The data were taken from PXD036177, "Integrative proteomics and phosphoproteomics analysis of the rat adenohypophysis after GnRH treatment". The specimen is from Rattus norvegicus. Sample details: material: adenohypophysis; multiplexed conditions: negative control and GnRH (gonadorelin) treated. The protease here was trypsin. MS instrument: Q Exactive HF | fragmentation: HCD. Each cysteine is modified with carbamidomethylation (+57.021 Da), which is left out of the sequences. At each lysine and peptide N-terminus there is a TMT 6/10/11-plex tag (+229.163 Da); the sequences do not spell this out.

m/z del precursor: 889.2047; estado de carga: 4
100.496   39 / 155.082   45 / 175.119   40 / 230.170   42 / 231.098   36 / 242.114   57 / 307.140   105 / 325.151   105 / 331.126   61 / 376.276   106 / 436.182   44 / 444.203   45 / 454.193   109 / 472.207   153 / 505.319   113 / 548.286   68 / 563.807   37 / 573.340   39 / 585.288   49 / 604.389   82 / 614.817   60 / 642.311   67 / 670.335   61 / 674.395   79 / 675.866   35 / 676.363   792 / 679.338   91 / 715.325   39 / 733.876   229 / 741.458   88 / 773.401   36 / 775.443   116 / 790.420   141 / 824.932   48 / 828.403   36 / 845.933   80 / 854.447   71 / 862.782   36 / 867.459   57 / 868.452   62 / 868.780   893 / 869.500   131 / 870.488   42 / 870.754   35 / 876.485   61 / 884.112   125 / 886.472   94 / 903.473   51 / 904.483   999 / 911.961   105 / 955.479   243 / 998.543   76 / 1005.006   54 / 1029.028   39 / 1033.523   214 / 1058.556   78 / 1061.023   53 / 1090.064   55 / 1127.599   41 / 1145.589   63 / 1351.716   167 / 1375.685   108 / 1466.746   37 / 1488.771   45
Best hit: EITTTEPGSTEIGVSDQLDPQQEGAHVEK - 99%
Formula: C145[13C]8H247N37[15N]2O57
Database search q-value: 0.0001
Protein match: Golgi brefeldin A resistant guanine nucleotide exchange factor 1 (Gbf1, F1M8X9)
Organism: Rattus norvegicus
Observed mass: 3552.790 Da
Matched peaks: 155.082: internal PG, 230.170: whole tag, 231.098: internal TE, 242.114: internal PGS, 331.126: internal SDQ, 376.276: y1, 472.207: internal DQLD, 505.319: y2, 563.807: y8²⁺, 573.340: b3, 585.288: internal PGSTEI, 604.389: y3, 674.395: b4, 676.363: y10²⁺, 733.876: y11²⁺, 775.443: b5, 790.420: y12²⁺, 845.933: y13-NH3²⁺, 854.447: y13²⁺, 869.500: y6, 876.485: a6, 884.112: y23³⁺, 886.472: b6-H2O, 904.483: b6, 911.961: y14²⁺, 955.479: y15²⁺, 998.543: y7, 1005.006: y16²⁺, 1033.523: y17²⁺, 1058.556: b8, 1090.064: y18²⁺, 1145.589: b9, 1351.716: y10, 1375.685: b11, 1466.746: y11, 1488.771: b12